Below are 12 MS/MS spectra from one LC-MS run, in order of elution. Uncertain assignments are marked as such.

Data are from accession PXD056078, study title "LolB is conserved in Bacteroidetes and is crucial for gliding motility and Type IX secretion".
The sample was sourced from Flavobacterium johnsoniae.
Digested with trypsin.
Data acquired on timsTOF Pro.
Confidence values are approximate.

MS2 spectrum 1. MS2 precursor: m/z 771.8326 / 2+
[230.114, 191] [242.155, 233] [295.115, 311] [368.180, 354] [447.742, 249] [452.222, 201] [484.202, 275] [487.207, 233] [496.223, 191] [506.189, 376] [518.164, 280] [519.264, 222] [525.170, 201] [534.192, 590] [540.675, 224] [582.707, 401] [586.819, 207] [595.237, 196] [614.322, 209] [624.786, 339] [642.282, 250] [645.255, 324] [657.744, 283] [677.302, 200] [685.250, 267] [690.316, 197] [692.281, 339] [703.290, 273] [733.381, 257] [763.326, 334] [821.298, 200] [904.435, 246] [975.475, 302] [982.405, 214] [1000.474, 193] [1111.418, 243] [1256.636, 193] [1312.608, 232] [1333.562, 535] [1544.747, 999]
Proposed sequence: YMASDAGNDGEATIK [0.90]
Molecular formula: C63H99N17O26S
Residues whose order the peaks leave open: A3-D5, G7-N8, D9-E11, A12-K15
Peak annotations:
[230.114, 191] [?] [242.155, 233] [?] [295.115, 311] [b2] [368.180, 354] [?] [447.742, 249] [?] [452.222, 201] [?] [484.202, 275] [?] [487.207, 233] [?] [496.223, 191] [?] [506.189, 376] [?] [518.164, 280] [?] [519.264, 222] [?] [525.170, 201] [?] [534.192, 590] [?] [540.675, 224] [?] [582.707, 401] [?] [586.819, 207] [?] [595.237, 196] [?] [614.322, 209] [?] [624.786, 339] [y13^2] [642.282, 250] [?] [645.255, 324] [?] [657.744, 283] [?] [677.302, 200] [?] [685.250, 267] [?] [690.316, 197] [y14^2] [692.281, 339] [?] [703.290, 273] [?] [733.381, 257] [y7] [763.326, 334] [precursor-NH3^2] [821.298, 200] [?] [904.435, 246] [y9] [975.475, 302] [y10] [982.405, 214] [?] [1000.474, 193] [?] [1111.418, 243] [b11] [1256.636, 193] [?] [1312.608, 232] [?] [1333.562, 535] [?] [1544.747, 999] [?]

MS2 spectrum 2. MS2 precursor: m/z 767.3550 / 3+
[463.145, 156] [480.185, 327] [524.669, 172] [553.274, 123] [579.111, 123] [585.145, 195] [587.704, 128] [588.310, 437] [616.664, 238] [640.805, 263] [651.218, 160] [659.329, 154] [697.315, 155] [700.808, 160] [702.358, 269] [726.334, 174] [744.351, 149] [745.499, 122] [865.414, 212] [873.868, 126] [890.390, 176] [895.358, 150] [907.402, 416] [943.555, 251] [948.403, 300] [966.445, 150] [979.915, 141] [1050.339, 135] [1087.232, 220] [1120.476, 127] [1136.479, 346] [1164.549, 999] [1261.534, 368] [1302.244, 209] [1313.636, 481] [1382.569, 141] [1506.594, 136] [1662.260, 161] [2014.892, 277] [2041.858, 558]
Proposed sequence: LQTGAGESYNDPTTYNANQQK [0.90]
Molecular formula: C96H146N28O38
Protein's organism: Flavobacterium johnsoniae
Residues whose order the peaks leave open: L1-S8, N10-D11, P12-T13, A17-K21
Peak annotations:
[463.145, 156] [?] [480.185, 327] [?] [524.669, 172] [?] [553.274, 123] [?] [579.111, 123] [?] [585.145, 195] [?] [587.704, 128] [?] [588.310, 437] [y5] [616.664, 238] [?] [640.805, 263] [?] [651.218, 160] [?] [659.329, 154] [?] [697.315, 155] [y12^2] [700.808, 160] [?] [702.358, 269] [y6] [726.334, 174] [b8-H2O] [744.351, 149] [b8] [745.499, 122] [?] [865.414, 212] [y7] [873.868, 126] [?] [890.390, 176] [b9-NH3] [895.358, 150] [?] [907.402, 416] [b9] [943.555, 251] [?] [948.403, 300] [?] [966.445, 150] [y8] [979.915, 141] [?] [1050.339, 135] [?] [1087.232, 220] [?] [1120.476, 127] [?] [1136.479, 346] [b11] [1164.549, 999] [y10] [1261.534, 368] [?] [1302.244, 209] [?] [1313.636, 481] [?] [1382.569, 141] [?] [1506.594, 136] [?] [1662.260, 161] [?] [2014.892, 277] [?] [2041.858, 558] [y19-NH3]

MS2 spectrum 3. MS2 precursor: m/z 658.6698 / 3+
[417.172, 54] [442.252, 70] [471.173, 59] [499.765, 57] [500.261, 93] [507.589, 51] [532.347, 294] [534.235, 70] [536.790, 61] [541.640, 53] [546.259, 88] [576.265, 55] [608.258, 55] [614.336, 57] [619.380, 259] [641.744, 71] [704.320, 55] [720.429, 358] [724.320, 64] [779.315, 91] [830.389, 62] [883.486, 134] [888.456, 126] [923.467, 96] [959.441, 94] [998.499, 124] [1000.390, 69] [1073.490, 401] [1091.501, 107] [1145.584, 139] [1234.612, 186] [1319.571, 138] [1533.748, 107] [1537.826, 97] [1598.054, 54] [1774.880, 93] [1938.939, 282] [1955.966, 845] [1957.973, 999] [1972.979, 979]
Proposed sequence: QALKGDESFDYTSGSIKK [0.90]
Molecular formula: C86H136N22O31
Protein's organism: Flavobacterium johnsoniae
Residues whose order the peaks leave open: L3-S8, G14-K18
Peak annotations:
[417.172, 54] [?] [442.252, 70] [y8^2] [471.173, 59] [?] [499.765, 57] [y9^2] [500.261, 93] [?] [507.589, 51] [?] [532.347, 294] [y5] [534.235, 70] [?] [536.790, 61] [?] [541.640, 53] [?] [546.259, 88] [b10^2] [576.265, 55] [?] [608.258, 55] [?] [614.336, 57] [?] [619.380, 259] [y6] [641.744, 71] [?] [704.320, 55] [?] [720.429, 358] [y7] [724.320, 64] [?] [779.315, 91] [?] [830.389, 62] [?] [883.486, 134] [y8] [888.456, 126] [?] [923.467, 96] [y17^2] [959.441, 94] [b9-NH3] [998.499, 124] [y9] [1000.390, 69] [?] [1073.490, 401] [b10-H2O] [1091.501, 107] [b10] [1145.584, 139] [y10] [1234.612, 186] [?] [1319.571, 138] [?] [1533.748, 107] [?] [1537.826, 97] [?] [1598.054, 54] [?] [1774.880, 93] [y16] [1938.939, 282] [?] [1955.966, 845] [?] [1957.973, 999] [?] [1972.979, 979] [?]

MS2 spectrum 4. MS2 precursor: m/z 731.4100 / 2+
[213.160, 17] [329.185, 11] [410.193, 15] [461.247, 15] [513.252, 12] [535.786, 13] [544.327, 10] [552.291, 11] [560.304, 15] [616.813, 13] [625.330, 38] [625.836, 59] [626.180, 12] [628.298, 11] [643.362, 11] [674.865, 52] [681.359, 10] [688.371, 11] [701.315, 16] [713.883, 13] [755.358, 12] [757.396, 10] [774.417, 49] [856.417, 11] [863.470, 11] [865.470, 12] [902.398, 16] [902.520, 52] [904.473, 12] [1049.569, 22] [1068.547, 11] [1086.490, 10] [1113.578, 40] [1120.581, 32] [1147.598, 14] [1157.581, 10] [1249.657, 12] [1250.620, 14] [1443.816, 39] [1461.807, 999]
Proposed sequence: LVEAFKNNNTIAK [0.90]
Molecular formula: C65H108N18O20
Protein's organism: Flavobacterium johnsoniae
Residues whose order the peaks leave open: E3-A4, N7-K13
Peak annotations:
[213.160, 17] [b2] [329.185, 11] [?] [410.193, 15] [?] [461.247, 15] [?] [513.252, 12] [?] [535.786, 13] [?] [544.327, 10] [?] [552.291, 11] [y10-NH3^2] [560.304, 15] [b5] [616.813, 13] [y11-NH3^2] [625.330, 38] [y11^2] [625.836, 59] [?] [626.180, 12] [?] [628.298, 11] [?] [643.362, 11] [?] [674.865, 52] [y12^2] [681.359, 10] [?] [688.371, 11] [?] [701.315, 16] [?] [713.883, 13] [?] [755.358, 12] [?] [757.396, 10] [y7-NH3] [774.417, 49] [y7] [856.417, 11] [?] [863.470, 11] [?] [865.470, 12] [?] [902.398, 16] [?] [902.520, 52] [y8] [904.473, 12] [?] [1049.569, 22] [y9] [1068.547, 11] [?] [1086.490, 10] [?] [1113.578, 40] [b10-H2O] [1120.581, 32] [?] [1147.598, 14] [?] [1157.581, 10] [?] [1249.657, 12] [y11] [1250.620, 14] [?] [1443.816, 39] [?] [1461.807, 999] [precursor]

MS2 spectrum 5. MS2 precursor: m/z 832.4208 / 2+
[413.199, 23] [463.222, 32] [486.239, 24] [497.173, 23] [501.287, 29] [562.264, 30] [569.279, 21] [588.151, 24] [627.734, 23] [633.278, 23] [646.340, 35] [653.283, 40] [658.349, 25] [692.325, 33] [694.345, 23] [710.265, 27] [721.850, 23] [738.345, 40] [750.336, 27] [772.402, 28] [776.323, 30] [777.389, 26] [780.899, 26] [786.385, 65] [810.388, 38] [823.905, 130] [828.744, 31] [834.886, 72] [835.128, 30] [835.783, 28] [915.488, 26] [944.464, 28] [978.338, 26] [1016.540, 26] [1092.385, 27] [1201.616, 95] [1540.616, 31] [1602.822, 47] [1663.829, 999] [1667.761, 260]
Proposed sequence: IYADWTKPNANGWK [0.90]
Molecular formula: C78H110N20O21
Residues whose order the peaks leave open: I1-Y2, A3-D4, W5-T6, P8-K14
Peak annotations:
[413.199, 23] [?] [463.222, 32] [b4] [486.239, 24] [?] [497.173, 23] [?] [501.287, 29] [?] [562.264, 30] [?] [569.279, 21] [?] [588.151, 24] [?] [627.734, 23] [?] [633.278, 23] [?] [646.340, 35] [?] [653.283, 40] [?] [658.349, 25] [?] [692.325, 33] [?] [694.345, 23] [y12^2] [710.265, 27] [?] [721.850, 23] [?] [738.345, 40] [?] [750.336, 27] [b6] [772.402, 28] [?] [776.323, 30] [?] [777.389, 26] [?] [780.899, 26] [?] [786.385, 65] [y7] [810.388, 38] [?] [823.905, 130] [precursor-NH3^2] [828.744, 31] [?] [834.886, 72] [?] [835.128, 30] [?] [835.783, 28] [?] [915.488, 26] [?] [944.464, 28] [?] [978.338, 26] [?] [1016.540, 26] [?] [1092.385, 27] [?] [1201.616, 95] [y10] [1540.616, 31] [?] [1602.822, 47] [?] [1663.829, 999] [precursor] [1667.761, 260] [?]

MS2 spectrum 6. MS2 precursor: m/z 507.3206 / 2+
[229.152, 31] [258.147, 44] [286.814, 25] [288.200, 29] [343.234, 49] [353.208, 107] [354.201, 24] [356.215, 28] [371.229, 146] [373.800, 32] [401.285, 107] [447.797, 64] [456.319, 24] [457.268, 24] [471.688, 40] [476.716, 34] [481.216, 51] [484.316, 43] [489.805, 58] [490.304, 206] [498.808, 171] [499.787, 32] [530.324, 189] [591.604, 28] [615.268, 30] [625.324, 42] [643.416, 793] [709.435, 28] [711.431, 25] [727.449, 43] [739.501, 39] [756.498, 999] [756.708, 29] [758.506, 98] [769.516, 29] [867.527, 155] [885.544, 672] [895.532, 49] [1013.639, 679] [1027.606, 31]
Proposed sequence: KEIIEILR [0.99]
Molecular formula: C46H84N12O13
Protein's organism: Flavobacterium johnsoniae
Residues whose order the peaks leave open: L7-R8
Peak annotations:
[229.152, 31] [?] [258.147, 44] [b2] [286.814, 25] [?] [288.200, 29] [y2] [343.234, 49] [a3] [353.208, 107] [?] [354.201, 24] [b3-NH3] [356.215, 28] [internal EII] [371.229, 146] [b3] [373.800, 32] [?] [401.285, 107] [y3] [447.797, 64] [?] [456.319, 24] [a4] [457.268, 24] [?] [471.688, 40] [?] [476.716, 34] [?] [481.216, 51] [?] [484.316, 43] [b4] [489.805, 58] [?] [490.304, 206] [?] [498.808, 171] [precursor-NH3^2] [499.787, 32] [?] [530.324, 189] [y4] [591.604, 28] [?] [615.268, 30] [?] [625.324, 42] [?] [643.416, 793] [y5] [709.435, 28] [?] [711.431, 25] [?] [727.449, 43] [?] [739.501, 39] [?] [756.498, 999] [y6] [756.708, 29] [?] [758.506, 98] [?] [769.516, 29] [?] [867.527, 155] [y7-H2O] [885.544, 672] [y7] [895.532, 49] [?] [1013.639, 679] [precursor] [1027.606, 31] [?]

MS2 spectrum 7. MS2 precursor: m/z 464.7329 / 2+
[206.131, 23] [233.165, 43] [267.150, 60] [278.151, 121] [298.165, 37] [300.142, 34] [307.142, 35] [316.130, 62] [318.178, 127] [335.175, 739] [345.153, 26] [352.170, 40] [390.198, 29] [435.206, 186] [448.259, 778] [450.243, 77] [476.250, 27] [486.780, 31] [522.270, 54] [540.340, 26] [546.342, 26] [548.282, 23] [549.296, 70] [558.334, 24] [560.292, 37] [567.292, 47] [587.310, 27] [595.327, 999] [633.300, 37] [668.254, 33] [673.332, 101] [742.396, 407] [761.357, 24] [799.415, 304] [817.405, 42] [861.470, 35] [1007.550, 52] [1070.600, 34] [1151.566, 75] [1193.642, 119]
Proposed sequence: EGFFIGMK [0.99]
Molecular formula: C44H65N9O11S
Residues whose order the peaks leave open: M7-K8
Peak annotations:
[206.131, 23] [?] [233.165, 43] [?] [267.150, 60] [?] [278.151, 121] [y2] [298.165, 37] [y5^2] [300.142, 34] [?] [307.142, 35] [?] [316.130, 62] [b3-H2O] [318.178, 127] [?] [335.175, 739] [y3] [345.153, 26] [?] [352.170, 40] [?] [390.198, 29] [?] [435.206, 186] [?] [448.259, 778] [y4] [450.243, 77] [?] [476.250, 27] [?] [486.780, 31] [?] [522.270, 54] [?] [540.340, 26] [?] [546.342, 26] [?] [548.282, 23] [?] [549.296, 70] [?] [558.334, 24] [?] [560.292, 37] [?] [567.292, 47] [?] [587.310, 27] [?] [595.327, 999] [y5] [633.300, 37] [b6-H2O] [668.254, 33] [?] [673.332, 101] [?] [742.396, 407] [y6] [761.357, 24] [?] [799.415, 304] [y7] [817.405, 42] [?] [861.470, 35] [?] [1007.550, 52] [?] [1070.600, 34] [?] [1151.566, 75] [?] [1193.642, 119] [?]

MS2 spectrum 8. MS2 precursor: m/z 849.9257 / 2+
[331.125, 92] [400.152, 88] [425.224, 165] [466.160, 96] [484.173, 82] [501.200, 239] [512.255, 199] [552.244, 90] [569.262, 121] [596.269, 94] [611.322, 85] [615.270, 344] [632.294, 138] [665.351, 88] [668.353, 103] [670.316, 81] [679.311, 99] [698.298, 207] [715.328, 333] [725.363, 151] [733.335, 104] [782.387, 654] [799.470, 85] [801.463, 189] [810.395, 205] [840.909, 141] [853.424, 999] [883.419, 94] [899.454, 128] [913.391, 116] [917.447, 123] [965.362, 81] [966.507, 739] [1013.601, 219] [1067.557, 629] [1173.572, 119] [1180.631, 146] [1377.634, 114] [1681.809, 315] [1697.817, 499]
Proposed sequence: TDNSTLTLAGNVSFMK [0.50]; alternatively TDNSTLTIAGNVSFMK [0.50]
Peak annotations, taking the likeliest candidate:
[331.125, 92] [b3] [400.152, 88] [b4-H2O] [425.224, 165] [y3] [466.160, 96] [?] [484.173, 82] [?] [501.200, 239] [b5-H2O] [512.255, 199] [y4] [552.244, 90] [?] [569.262, 121] [?] [596.269, 94] [?] [611.322, 85] [y5] [615.270, 344] [b6-NH3] [632.294, 138] [b6] [665.351, 88] [?] [668.353, 103] [?] [670.316, 81] [?] [679.311, 99] [?] [698.298, 207] [?] [715.328, 333] [b7-H2O] [725.363, 151] [y6] [733.335, 104] [b7] [782.387, 654] [y7] [799.470, 85] [?] [801.463, 189] [?] [810.395, 205] [?] [840.909, 141] [precursor-H2O^2] [853.424, 999] [y8] [883.419, 94] [?] [899.454, 128] [b9-H2O] [913.391, 116] [?] [917.447, 123] [b9] [965.362, 81] [?] [966.507, 739] [y9] [1013.601, 219] [?] [1067.557, 629] [y10] [1173.572, 119] [?] [1180.631, 146] [y11] [1377.634, 114] [?] [1681.809, 315] [?] [1697.817, 499] [?]

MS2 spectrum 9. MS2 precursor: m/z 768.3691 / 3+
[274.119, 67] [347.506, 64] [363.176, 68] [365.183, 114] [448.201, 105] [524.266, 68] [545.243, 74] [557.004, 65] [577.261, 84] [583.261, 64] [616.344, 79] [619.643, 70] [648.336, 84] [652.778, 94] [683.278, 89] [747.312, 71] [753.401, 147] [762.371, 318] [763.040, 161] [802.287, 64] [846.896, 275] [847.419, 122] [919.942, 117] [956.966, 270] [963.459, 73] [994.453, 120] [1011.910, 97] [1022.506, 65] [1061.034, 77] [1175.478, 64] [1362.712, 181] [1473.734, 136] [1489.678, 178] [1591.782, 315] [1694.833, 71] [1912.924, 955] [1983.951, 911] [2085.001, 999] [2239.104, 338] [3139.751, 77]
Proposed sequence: AM[Oxidation]TAGYTTESLNFFHGDLGVR [0.90]
Molecular formula: C101H151N27O33S
Protein's organism: Flavobacterium johnsoniae
Residues whose order the peaks leave open: A1-M2, G5-T7, T8-N12, G16-R21
Peak annotations:
[274.119, 67] [?] [347.506, 64] [?] [363.176, 68] [?] [365.183, 114] [?] [448.201, 105] [?] [524.266, 68] [y9^2] [545.243, 74] [?] [557.004, 65] [?] [577.261, 84] [?] [583.261, 64] [?] [616.344, 79] [y6] [619.643, 70] [?] [648.336, 84] [?] [652.778, 94] [?] [683.278, 89] [?] [747.312, 71] [?] [753.401, 147] [y7] [762.371, 318] [precursor-H2O^3] [763.040, 161] [?] [802.287, 64] [?] [846.896, 275] [?] [847.419, 122] [?] [919.942, 117] [y16-NH3^2] [956.966, 270] [y17^2] [963.459, 73] [?] [994.453, 120] [?] [1011.910, 97] [?] [1022.506, 65] [?] [1061.034, 77] [?] [1175.478, 64] [?] [1362.712, 181] [?] [1473.734, 136] [y13-NH3] [1489.678, 178] [?] [1591.782, 315] [y14] [1694.833, 71] [?] [1912.924, 955] [y17] [1983.951, 911] [y18] [2085.001, 999] [y19] [2239.104, 338] [?] [3139.751, 77] [?]

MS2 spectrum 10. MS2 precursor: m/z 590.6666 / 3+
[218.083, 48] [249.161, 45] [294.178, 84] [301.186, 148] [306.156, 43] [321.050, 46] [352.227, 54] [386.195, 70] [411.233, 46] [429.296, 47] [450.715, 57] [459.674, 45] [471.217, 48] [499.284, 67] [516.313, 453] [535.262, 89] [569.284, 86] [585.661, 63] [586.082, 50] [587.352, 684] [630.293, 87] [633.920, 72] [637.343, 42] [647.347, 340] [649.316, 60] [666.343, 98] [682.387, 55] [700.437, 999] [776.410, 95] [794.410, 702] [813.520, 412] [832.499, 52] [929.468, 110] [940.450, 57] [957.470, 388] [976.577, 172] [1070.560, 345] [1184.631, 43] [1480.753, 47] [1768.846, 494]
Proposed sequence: KEFELFYLLASKPGK [0.99]
Molecular formula: C86H132N18O22
Residues whose order the peaks leave open: K1-L5, S11-K12, P13-K15
Peak annotations:
[218.083, 48] [?] [249.161, 45] [?] [294.178, 84] [y6^2] [301.186, 148] [y3] [306.156, 43] [?] [321.050, 46] [?] [352.227, 54] [?] [386.195, 70] [?] [411.233, 46] [?] [429.296, 47] [?] [450.715, 57] [?] [459.674, 45] [?] [471.217, 48] [?] [499.284, 67] [y5-NH3] [516.313, 453] [y5] [535.262, 89] [?] [569.284, 86] [?] [585.661, 63] [?] [586.082, 50] [?] [587.352, 684] [y6] [630.293, 87] [?] [633.920, 72] [?] [637.343, 42] [?] [647.347, 340] [b5] [649.316, 60] [?] [666.343, 98] [?] [682.387, 55] [?] [700.437, 999] [y7] [776.410, 95] [b6-H2O] [794.410, 702] [b6] [813.520, 412] [y8] [832.499, 52] [?] [929.468, 110] [?] [940.450, 57] [b7-NH3] [957.470, 388] [b7] [976.577, 172] [y9] [1070.560, 345] [b8] [1184.631, 43] [?] [1480.753, 47] [?] [1768.846, 494] [?]

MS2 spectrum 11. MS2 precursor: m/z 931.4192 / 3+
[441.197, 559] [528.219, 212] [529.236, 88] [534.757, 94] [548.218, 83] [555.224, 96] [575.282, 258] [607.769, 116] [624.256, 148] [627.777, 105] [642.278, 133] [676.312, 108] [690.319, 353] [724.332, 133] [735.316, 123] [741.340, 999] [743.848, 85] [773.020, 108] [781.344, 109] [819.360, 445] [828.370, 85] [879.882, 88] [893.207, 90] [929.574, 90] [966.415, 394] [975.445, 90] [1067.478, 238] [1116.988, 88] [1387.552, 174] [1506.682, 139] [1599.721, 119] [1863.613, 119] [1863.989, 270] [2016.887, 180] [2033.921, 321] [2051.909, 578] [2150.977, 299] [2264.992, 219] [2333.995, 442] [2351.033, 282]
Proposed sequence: [Gln->pyro-Glu]-QTDLSNVSSDYLNTGFTFEDNGTQR [0.99]
Molecular formula: C118H174N32O47
Protein's organism: Flavobacterium johnsoniae
Residues whose order the peaks leave open: Q1-L4, S9-Y11, L12-G15, N21-R25
Peak annotations:
[441.197, 559] [b4] [528.219, 212] [?] [529.236, 88] [?] [534.757, 94] [?] [548.218, 83] [?] [555.224, 96] [?] [575.282, 258] [y5] [607.769, 116] [y10^2] [624.256, 148] [b6-H2O] [627.777, 105] [y11-NH3^2] [642.278, 133] [b6] [676.312, 108] [?] [690.319, 353] [y6] [724.332, 133] [?] [735.316, 123] [y13-NH3^2] [741.340, 999] [b7] [743.848, 85] [?] [773.020, 108] [?] [781.344, 109] [?] [819.360, 445] [y7] [828.370, 85] [b8] [879.882, 88] [?] [893.207, 90] [?] [929.574, 90] [?] [966.415, 394] [y8] [975.445, 90] [?] [1067.478, 238] [y9] [1116.988, 88] [?] [1387.552, 174] [?] [1506.682, 139] [?] [1599.721, 119] [y14] [1863.613, 119] [?] [1863.989, 270] [?] [2016.887, 180] [?] [2033.921, 321] [y18-H2O] [2051.909, 578] [y18] [2150.977, 299] [y19] [2264.992, 219] [y20] [2333.995, 442] [y21-H2O] [2351.033, 282] [?]

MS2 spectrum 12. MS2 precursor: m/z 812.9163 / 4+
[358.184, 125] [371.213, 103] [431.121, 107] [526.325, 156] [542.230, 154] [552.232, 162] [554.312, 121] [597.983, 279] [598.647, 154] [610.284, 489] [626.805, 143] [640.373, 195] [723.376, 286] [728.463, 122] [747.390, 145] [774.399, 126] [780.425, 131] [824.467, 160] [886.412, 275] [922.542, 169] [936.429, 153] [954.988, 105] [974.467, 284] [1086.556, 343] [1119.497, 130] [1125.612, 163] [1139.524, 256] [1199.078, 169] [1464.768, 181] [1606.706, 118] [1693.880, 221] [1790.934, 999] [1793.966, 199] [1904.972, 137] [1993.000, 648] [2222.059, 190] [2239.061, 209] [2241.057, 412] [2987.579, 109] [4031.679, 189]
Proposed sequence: LIEGINTLGVDMSDPNSQDDIVVSELHIPK [0.90]
Molecular formula: C140H230N36O50S
Protein's organism: Flavobacterium johnsoniae
Residues whose order the peaks leave open: L1-I5, T7-V10, S13-D14, N16-V22, V23-K30
Peak annotations:
[358.184, 125] [?] [371.213, 103] [?] [431.121, 107] [?] [526.325, 156] [b5] [542.230, 154] [?] [552.232, 162] [?] [554.312, 121] [?] [597.983, 279] [?] [598.647, 154] [?] [610.284, 489] [?] [626.805, 143] [?] [640.373, 195] [b6] [723.376, 286] [?] [728.463, 122] [?] [747.390, 145] [?] [774.399, 126] [?] [780.425, 131] [?] [824.467, 160] [?] [886.412, 275] [?] [922.542, 169] [y8] [936.429, 153] [?] [954.988, 105] [?] [974.467, 284] [?] [1086.556, 343] [?] [1119.497, 130] [?] [1125.612, 163] [b11] [1139.524, 256] [?] [1199.078, 169] [?] [1464.768, 181] [?] [1606.706, 118] [?] [1693.880, 221] [y15] [1790.934, 999] [y16] [1793.966, 199] [?] [1904.972, 137] [?] [1993.000, 648] [y18] [2222.059, 190] [y20-NH3] [2239.061, 209] [y20] [2241.057, 412] [?] [2987.579, 109] [?] [4031.679, 189] [?]
Probably mixed in: FTLNSTTSTGEIVISYLGYENK [z=3] - y5 610.284, y9 1086.556, b11 1139.524, b14 1464.768